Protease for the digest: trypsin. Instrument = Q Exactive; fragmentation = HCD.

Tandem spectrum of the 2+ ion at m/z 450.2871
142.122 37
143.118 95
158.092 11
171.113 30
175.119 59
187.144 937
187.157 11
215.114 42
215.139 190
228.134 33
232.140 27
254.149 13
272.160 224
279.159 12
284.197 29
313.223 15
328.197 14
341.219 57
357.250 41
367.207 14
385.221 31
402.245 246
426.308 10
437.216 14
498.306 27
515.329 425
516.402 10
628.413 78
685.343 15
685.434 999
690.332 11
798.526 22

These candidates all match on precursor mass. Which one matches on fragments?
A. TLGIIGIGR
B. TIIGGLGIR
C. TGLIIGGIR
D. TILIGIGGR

Choice A (TLGIIGIGR). The b and y ion matches total 9 for A, 5 for B, 6 for C and 6 for D.

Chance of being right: 0.99
Marked peaks: 143.118 [internal-LG-CO]; 158.092 [y1-NH3]; 171.113 [internal-LG]; 175.119 [y1]; 187.144 [a2]; 215.114 [y2-NH3]; 215.139 [b2]; 228.134 [internal-GIG]; 232.140 [y2]; 254.149 [b3-H2O]; 272.160 [b3]; 284.197 [internal-LGI]; 328.197 [y3-NH3]; 341.219 [internal-GIIG]; 385.221 [y4-NH3]; 402.245 [y4]; 498.306 [y5-NH3]; 515.329 [y5]; 628.413 [y6]; 685.434 [y7]; 798.526 [y8]